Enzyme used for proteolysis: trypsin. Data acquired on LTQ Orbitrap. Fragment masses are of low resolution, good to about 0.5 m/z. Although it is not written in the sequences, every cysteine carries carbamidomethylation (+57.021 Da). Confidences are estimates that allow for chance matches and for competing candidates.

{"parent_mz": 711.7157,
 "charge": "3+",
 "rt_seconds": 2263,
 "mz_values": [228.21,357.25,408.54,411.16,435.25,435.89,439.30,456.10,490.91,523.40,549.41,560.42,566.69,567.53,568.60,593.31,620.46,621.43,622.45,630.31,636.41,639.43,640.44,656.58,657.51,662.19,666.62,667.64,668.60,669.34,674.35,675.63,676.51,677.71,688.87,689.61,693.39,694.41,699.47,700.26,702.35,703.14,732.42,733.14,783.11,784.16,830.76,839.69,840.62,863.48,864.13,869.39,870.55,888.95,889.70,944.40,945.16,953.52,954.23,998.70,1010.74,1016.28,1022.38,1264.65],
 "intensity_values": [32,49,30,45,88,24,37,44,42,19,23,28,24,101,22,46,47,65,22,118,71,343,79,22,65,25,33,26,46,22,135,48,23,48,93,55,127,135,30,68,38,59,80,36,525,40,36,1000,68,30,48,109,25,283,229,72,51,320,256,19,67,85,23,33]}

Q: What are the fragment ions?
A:
- y4, 523.40
- y5 +K(+6), 657.51
- y7 +PD, 869.39
- y7++, 435.25
- y8 +E, 998.70
- y11++ +GAI, 620.46
- y12++ +H, 688.87
- y13++ +S, 732.42
- y14++ +T, 783.11
- y15++ +I, 839.69
- y16++ +V, 888.95
- y17++ +E, 953.52
- y18++ +N, 1010.74
- y18+++, 674.35
- b2 +LN, 228.21
- b3 +E, 357.25
- b4 +V, 456.10
- b12, 1264.65
- b16++, 863.48
- y5-H2O, 639.43
- y7 iso1, 870.55

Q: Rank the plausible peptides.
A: LNEVITSHGAIEPDK(+6)DNIR(+6)
Confidence: confident, 99%